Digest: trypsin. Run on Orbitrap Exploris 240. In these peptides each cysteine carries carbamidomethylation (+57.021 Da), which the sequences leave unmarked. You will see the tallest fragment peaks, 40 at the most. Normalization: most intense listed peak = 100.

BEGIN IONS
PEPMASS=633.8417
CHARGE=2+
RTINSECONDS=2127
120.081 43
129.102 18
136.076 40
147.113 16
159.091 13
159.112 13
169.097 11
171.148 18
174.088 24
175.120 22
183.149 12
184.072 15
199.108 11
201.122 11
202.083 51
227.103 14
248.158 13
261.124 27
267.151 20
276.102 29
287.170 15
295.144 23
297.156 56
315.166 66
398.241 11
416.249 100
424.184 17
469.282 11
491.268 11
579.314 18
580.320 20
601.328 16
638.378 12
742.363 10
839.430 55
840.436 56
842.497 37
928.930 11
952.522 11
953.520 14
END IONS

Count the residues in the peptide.
Peptide length = 11 residues.

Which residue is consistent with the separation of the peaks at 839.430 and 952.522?
For a gap of 113.092, the match is leucine or isoleucine (L/I), with residue mass 113.084.

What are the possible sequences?
1. NSILPYYPATK (99%)

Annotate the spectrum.
129.102 → y1-H2O
136.076 → imm. Y
147.113 → y1
169.097 → int PA
174.088 → a2
184.072 → b2-H2O
201.122 → int SI
202.083 → b2
248.158 → y2
261.124 → int PY
287.170 → a3
297.156 → b3-H2O
315.166 → b3
398.241 → y4-H2O
416.249 → y4
424.184 → int PYY
579.314 → y5
839.430 → y7
840.436 → y7 iso1
952.522 → y8

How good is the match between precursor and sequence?
The m/z should be 633.8401 in theory, so the error is +2.6 ppm.

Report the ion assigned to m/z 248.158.
The peak at m/z 248.158 is the ion y2, which here means the last 2 residues (TK), charge 1+.

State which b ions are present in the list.
b2 and b3.